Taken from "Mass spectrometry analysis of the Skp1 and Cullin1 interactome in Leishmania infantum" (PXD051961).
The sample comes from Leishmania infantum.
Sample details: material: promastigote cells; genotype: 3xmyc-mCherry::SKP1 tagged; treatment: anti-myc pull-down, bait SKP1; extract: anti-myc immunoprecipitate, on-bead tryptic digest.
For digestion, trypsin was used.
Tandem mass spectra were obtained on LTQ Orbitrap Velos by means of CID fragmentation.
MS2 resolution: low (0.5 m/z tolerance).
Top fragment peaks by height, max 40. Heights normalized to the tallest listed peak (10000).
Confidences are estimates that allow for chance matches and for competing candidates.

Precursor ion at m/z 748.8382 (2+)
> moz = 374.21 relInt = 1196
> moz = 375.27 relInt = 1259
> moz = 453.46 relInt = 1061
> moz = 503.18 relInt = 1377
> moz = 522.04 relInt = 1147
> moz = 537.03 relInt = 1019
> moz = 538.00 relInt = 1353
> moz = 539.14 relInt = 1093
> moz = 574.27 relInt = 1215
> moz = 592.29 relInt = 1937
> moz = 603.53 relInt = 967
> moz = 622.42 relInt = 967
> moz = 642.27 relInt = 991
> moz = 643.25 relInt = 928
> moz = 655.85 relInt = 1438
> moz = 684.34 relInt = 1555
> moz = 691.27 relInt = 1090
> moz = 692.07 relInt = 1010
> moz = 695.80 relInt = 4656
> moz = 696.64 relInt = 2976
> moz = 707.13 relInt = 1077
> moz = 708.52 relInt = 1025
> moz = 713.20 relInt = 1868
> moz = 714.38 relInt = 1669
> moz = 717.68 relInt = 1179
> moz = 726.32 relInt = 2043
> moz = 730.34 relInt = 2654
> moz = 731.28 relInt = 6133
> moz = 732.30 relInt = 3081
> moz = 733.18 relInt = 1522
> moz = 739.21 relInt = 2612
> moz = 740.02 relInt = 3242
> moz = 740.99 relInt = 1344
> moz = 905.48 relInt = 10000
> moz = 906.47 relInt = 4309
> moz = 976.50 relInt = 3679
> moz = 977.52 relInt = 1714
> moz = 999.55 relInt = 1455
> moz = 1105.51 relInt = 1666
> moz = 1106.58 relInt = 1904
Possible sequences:
1. EYVEAPGEFDGQR, probability 0.90
Mods: none
Bond coverage: 5 of 12
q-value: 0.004
Protein match: Flagellar_radial_spoke_protein-like_-_putative (LINF_290011600, A0A6L0XJE2)
Precursor neutral mass: 1495.662 Da
Peak identities: 622.42 y5, 905.48 y8, 453.46 y8++, 976.50 y9, 1105.51 y10, 684.34 y12++, 592.29 b5, 374.21 b3-H2O, 503.18 b4-H2O, 574.27 b5-H2O, 740.02 prec-H2O++, 906.47 y8 13C, 977.52 y9 13C